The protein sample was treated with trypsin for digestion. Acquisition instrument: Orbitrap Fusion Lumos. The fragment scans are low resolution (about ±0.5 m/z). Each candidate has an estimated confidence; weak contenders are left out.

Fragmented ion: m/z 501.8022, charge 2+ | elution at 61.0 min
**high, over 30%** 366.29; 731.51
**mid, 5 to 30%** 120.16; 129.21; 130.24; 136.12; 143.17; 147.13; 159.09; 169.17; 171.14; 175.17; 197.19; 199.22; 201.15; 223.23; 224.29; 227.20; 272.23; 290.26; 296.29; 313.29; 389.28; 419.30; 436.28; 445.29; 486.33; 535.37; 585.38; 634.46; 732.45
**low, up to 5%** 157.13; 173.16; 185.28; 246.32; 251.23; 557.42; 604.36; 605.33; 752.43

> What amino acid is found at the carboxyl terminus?
Lysine, i.e. K.

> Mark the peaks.
y1-H2O: 129.21
y1: 147.13
b2: 159.09
y2: 246.32
b3: 272.23
y6++: 366.29
y3-NH3: 419.30
y3: 436.28
y4: 535.37
y5: 634.46
y6: 731.51
y6 iso1: 732.45

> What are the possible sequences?
TGIPVVW[Trp->Kynurenin]VK
Match confidence: 90%
Lower-ranked matches: none close

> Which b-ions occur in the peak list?
b2 and b3.

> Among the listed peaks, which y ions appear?
y1, y2, y3, y4, y5 and y6.